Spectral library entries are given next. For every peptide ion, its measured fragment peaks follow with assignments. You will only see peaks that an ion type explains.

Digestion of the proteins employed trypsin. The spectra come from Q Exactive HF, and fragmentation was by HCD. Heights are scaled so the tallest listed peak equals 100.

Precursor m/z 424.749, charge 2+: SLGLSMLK
- 129.10  15 (y1-H2O)
- 130.09  7 (y1-NH3)
- 143.12  6 (internal LG-CO)
- 147.11  13 (y1)
- 171.11  5 (internal LG)
- 173.13  100 (a2)
- 183.11  2 (b2-H2O)
- 201.12  19 (b2)
- 219.08  2 (internal SM)
- 240.13  5 (b3-H2O)
- 242.18  2 (y2-H2O)
- 258.14  13 (b3)
- 260.20  12 (y2)
- 389.18  6 (internal GLSM)
- 391.24  3 (y3)
- 478.27  9 (y4)
- 591.35  3 (y5)
- 648.37  49 (y6)
Est. probability: 0.98

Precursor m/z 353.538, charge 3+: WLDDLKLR
- 129.11  2 (imm. R)
- 158.09  3 (y1-NH3)
- 159.09  100 (imm. W)
- 175.12  37 (y1)
- 200.14  14 (y3-NH3++)
- 201.12  18 (internal LD-CO)
- 208.65  9 (y3++)
- 229.12  10 (internal LD)
- 231.06  5 (internal DD)
- 242.19  5 (internal LK)
- 256.68  5 (y4-NH3++)
- 265.19  76 (y4++)
- 271.18  4 (y2-NH3)
- 272.18  14 (a2)
- 288.20  94 (y2)
- 300.17  3 (b2)
- 314.20  2 (y5-NH3++)
- 322.71  21 (y5++)
- 344.14  13 (internal LDD)
- 347.86  10 (prec-NH3+++)
- 371.22  3 (y6-H2O++)
- 371.71  5 (y6-NH3++)
- 380.22  32 (y6++)
- 399.27  7 (y3-NH3)
- 415.20  2 (b3)
- 416.30  91 (y3)
- 427.76  4 (y7-H2O++)
- 436.76  28 (y7++)
- 529.38  26 (y4)
- 626.40  2 (y5-H2O)
- 644.41  34 (y5)
- 741.42  4 (y6-H2O)
- 742.41  4 (y6-NH3)
- 759.43  49 (y6)
Est. probability: 0.85
Runners-up: WIDDLKIR (confidence 0.15)

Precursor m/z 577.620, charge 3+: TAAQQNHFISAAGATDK
- 120.08  14 (imm. F)
- 129.07  4 (internal AG)
- 129.10  24 (y1-H2O)
- 130.09  9 (y1-NH3)
- 143.08  4 (internal AA)
- 145.10  100 (a2)
- 147.11  17 (y1)
- 155.08  4 (b2-H2O)
- 159.08  4 (internal SA)
- 173.09  54 (b2)
- 200.10  10 (internal AQ)
- 226.12  5 (b3-H2O)
- 244.13  8 (b3)
- 252.11  3 (internal NH)
- 262.14  11 (y2)
- 363.19  12 (y3)
- 434.23  4 (y4)
- 491.25  13 (y5)
- 559.29  5 (y11++)
- 562.28  13 (y6)
- 616.31  4 (y12++)
- 633.32  8 (y7)
- 671.33  6 (y13-H2O++)
- 671.83  11 (y13-NH3++)
- 680.34  4 (y13++)
- 720.35  33 (y8)
- 735.36  8 (b15++)
- 735.86  15 (y14-NH3++)
- 744.37  4 (y14++)
- 751.35  5 (b7)
- 771.37  7 (y15-NH3++)
- 779.88  33 (y15++)
- 815.41  9 (y16++)
- 833.44  17 (y9)
- 980.50  16 (y10)
- 1117.57  6 (y11)
- 1231.61  4 (y12)
Est. probability: 0.99

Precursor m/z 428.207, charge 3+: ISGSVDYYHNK
- 129.10  27 (y1-H2O)
- 130.09  17 (y1-NH3)
- 136.08  51 (imm. Y)
- 147.11  24 (y1)
- 173.13  33 (a2)
- 201.12  16 (b2)
- 214.08  23 (internal SGS-H2O)
- 232.09  46 (internal SGS)
- 261.16  35 (y2)
- 302.13  11 (internal SVD)
- 381.19  9 (y3-NH3)
- 398.21  47 (y3)
- 469.72  14 (y7++)
- 504.23  8 (y8-H2O++)
- 513.24  10 (y8++)
- 541.75  14 (y9++)
- 561.28  28 (y4)
- 579.22  14 (internal DYYH)
- 585.27  9 (y10++)
- 724.34  38 (y5)
- 822.35  15 (y6-NH3)
- 839.37  100 (y6)
- 938.44  23 (y7)
- 1025.47  9 (y8)
Est. probability: 0.99

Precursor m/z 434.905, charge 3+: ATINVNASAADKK
- 129.10  90 (y1-H2O)
- 130.09  27 (y1-NH3)
- 145.10  71 (a2)
- 147.11  57 (y1)
- 173.09  59 (b2)
- 186.09  12 (internal NA)
- 186.12  78 (internal NV-CO)
- 187.14  71 (internal TI-CO)
- 197.13  11 (internal TI-H2O)
- 214.12  33 (internal NV)
- 215.14  19 (internal TI)
- 228.13  56 (internal IN)
- 244.13  14 (internal DK)
- 268.17  12 (b3-H2O)
- 275.21  55 (y2)
- 310.17  10 (y6++)
- 329.18  10 (internal TIN)
- 390.24  19 (y3)
- 400.22  12 (b4)
- 402.71  11 (y8++)
- 461.27  25 (y4)
- 500.76  10 (y10-NH3++)
- 509.27  23 (y10++)
- 532.31  37 (y5)
- 565.81  15 (y11++)
- 595.32  11 (b6-H2O)
- 619.34  58 (y6)
- 690.38  49 (y7)
- 787.40  16 (y8-NH3)
- 804.42  100 (y8)
- 903.49  29 (y9)
- 1017.52  22 (y10)
- 1028.50  11 (b11)
Est. probability: 0.99